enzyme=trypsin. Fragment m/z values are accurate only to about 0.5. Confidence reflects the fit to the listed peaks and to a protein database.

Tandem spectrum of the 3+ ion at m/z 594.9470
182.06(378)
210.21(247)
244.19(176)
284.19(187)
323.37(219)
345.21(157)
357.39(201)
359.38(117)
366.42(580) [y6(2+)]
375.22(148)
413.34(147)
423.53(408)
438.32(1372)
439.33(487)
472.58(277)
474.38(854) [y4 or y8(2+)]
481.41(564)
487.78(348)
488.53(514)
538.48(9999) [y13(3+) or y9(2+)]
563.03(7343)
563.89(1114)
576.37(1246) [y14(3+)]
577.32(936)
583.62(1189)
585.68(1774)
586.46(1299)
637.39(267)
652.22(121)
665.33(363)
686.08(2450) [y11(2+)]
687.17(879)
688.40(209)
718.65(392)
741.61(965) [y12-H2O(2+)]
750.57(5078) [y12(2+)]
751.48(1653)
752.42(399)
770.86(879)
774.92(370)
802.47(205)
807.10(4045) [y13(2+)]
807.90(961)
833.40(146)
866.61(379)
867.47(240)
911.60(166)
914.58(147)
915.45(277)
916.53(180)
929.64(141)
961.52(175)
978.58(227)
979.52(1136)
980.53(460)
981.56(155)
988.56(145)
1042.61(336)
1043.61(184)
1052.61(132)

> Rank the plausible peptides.
GLLEM(+15.99)M(+15.99)ETDEKEGLR [confident]

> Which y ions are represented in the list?
y6, y11, y12, y13 and y14.

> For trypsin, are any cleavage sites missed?
1, C-terminal to K11.